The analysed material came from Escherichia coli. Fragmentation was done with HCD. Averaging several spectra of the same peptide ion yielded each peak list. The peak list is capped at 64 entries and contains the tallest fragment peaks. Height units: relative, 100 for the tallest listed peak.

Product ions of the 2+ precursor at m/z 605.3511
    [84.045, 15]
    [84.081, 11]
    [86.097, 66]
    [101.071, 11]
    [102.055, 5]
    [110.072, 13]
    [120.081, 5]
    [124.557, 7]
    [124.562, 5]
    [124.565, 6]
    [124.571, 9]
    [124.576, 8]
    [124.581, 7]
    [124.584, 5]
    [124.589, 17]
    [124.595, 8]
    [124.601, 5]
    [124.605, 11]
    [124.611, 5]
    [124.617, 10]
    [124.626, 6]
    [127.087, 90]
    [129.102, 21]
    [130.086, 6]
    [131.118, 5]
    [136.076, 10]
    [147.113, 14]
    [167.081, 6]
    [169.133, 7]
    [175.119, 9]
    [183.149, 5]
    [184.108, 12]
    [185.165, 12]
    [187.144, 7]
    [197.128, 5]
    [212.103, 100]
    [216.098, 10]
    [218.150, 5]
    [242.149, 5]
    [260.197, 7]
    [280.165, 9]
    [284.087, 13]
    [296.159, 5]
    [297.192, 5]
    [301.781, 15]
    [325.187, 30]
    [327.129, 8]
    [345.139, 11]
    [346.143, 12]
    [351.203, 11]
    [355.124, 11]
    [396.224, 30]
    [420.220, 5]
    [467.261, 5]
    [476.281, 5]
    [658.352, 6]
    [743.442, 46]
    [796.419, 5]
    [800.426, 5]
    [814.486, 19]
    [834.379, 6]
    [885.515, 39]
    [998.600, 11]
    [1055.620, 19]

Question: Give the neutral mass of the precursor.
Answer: In daltons, 1208.688, from (m/z − 1.00728) × 2.

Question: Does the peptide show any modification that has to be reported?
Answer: Yes: carbamidomethylation on the N-terminus.

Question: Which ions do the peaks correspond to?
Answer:
m/z 86.097: imm(L/I)
m/z 127.087: a1
m/z 175.119: y1
m/z 184.108: a2
m/z 212.103: b2
m/z 242.149: internal GIA
m/z 297.192: a3
m/z 325.187: b3
m/z 396.224: b4
m/z 420.220: y4
m/z 467.261: b5
m/z 743.442: y7
m/z 885.515: y9
m/z 998.600: y10
m/z 1055.620: y11

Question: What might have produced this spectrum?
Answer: (+57.02)-PGIAAPIIGTSR 0.99